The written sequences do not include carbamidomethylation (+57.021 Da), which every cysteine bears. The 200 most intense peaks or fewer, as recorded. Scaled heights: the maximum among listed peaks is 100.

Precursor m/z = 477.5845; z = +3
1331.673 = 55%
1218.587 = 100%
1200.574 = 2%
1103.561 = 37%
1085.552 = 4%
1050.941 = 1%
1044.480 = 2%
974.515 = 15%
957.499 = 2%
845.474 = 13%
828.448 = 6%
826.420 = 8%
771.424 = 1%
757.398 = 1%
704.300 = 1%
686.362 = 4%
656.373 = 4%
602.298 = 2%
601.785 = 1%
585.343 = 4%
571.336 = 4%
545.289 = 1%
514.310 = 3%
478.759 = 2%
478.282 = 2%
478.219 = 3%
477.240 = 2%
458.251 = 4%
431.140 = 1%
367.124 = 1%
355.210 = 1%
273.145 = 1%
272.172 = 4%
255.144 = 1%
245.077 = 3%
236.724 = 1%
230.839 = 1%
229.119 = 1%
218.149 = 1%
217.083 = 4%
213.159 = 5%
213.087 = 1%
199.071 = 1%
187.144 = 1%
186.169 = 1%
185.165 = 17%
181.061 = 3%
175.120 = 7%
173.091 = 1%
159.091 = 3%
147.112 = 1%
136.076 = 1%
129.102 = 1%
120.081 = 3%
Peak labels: 175.120 y1 +R; 845.474 y7; 974.515 y8 +E; 1103.561 y9 +E; 1218.587 y10 +D; 1331.673 y11 +L; 213.159 b2 +VL; 514.310 y4-NH3; 585.343 y5-NH3; 771.424 y6-NH3; 828.448 y7-NH3; 957.499 y8-NH3; 1085.552 y9-H2O; 1200.574 y10-H2O; 185.165 a2; 217.083 internal-DE-CO; 229.119 internal-LD; 245.077 internal-DE; 431.140 internal-DEEG; 159.091 imm(W); 186.169 a2 isotope
Proposed peptide: VLDEEGWASLRR
Reliability: 99%
Chemical formula: C62H99N19O20; Monoisotopic mass: 1429.7314 Da; Explained intensity: 82%; Cleavages seen: 6 of 11; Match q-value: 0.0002; Precursor neutral mass: 1429.732 Da

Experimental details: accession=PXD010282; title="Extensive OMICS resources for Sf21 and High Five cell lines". The study's record names Spodoptera frugiperda and Trichoplusia ni. Sample conditions: strain: High Five; material: cells; extract: tryptic peptides, high pH reversed-phase prefractionated; method: MaxQuant Andromeda peak list, HCD FTMS. Digestion enzyme: trypsin. Multiply charged fragments may be listed at their singly charged m/z, since the data were charge-deconvoluted.